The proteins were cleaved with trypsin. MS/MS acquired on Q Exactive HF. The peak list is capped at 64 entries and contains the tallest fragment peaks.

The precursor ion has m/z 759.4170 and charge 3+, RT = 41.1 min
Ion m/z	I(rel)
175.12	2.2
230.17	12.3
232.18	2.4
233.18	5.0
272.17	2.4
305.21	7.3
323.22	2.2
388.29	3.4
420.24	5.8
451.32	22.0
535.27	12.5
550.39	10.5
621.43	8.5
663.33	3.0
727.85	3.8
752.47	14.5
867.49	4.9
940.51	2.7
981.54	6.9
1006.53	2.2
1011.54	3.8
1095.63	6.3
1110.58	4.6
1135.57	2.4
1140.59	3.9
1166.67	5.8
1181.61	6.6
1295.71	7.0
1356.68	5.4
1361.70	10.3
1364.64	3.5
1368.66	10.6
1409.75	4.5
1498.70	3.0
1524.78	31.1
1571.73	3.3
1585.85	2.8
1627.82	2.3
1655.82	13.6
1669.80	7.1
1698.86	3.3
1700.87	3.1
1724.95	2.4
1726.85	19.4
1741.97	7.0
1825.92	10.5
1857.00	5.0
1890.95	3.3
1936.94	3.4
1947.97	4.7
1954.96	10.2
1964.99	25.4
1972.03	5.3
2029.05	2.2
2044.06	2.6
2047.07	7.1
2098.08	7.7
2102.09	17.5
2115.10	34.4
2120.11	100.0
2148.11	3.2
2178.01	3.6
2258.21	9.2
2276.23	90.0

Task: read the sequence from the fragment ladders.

Precursor at m/z 759.4170 and 3+, hence neutral mass 2275.229 Da.

Reading from the C-terminal end, the y series starts at water plus a proton (19.018):
y1 451.32: +432.30 = K(+304.21)
y2 550.39: +99.07 = V
y3 621.43: +71.04 = A
y4 752.47: +131.04 = M
y5 867.49: +115.02 = D
y6 981.54: +114.05 = N
y7 1110.58: +129.04 = E
y8 1181.61: +71.03 = A
y10 1741.97: +560.36 = a gap that may be K(+304.21) + Q (this step gives no order)
y11 1857.00: +115.03 = D
From the final y ion to the full peptide (MH+): 419.24 = D with the terminal +304.21

b ions read from the N-terminal end; the starting point is a proton (1.007):
b1 420.24: +419.23 = D with the terminal +304.21
b2 535.27: +115.03 = D
b3 663.33: +128.06 = Q
b4 1095.63: +432.30 = K(+304.21)
b5 1166.67: +71.04 = A
b6 1295.71: +129.04 = E
b7 1409.75: +114.04 = N
b8 1524.78: +115.03 = D
b9 1655.82: +131.04 = M
b10 1726.85: +71.03 = A
b11 1825.92: +99.07 = V
Mass difference, last b ion to MH+ minus H2O: 432.31 = K(+304.21)

(+304.21)-DDQK(+304.21)AENDMAVK(+304.21) is the matched peptide, and its calculated mass is 2275.230 Da.

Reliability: 99%
Labelled peaks:
451.32  y1
550.39  y2
621.43  y3
752.47  y4
867.49  y5
981.54  y6
1110.58  y7
1181.61  y8
1741.97  y10
1857.00  y11
420.24  b1
535.27  b2
663.33  b3
1095.63  b4
1166.67  b5
1295.71  b6
1409.75  b7
1524.78  b8
1655.82  b9
1726.85  b10
1825.92  b11
1724.95  y10-NH3
1627.82  a9
1698.86  a10
2276.23  precursor
305.21  cleaved tag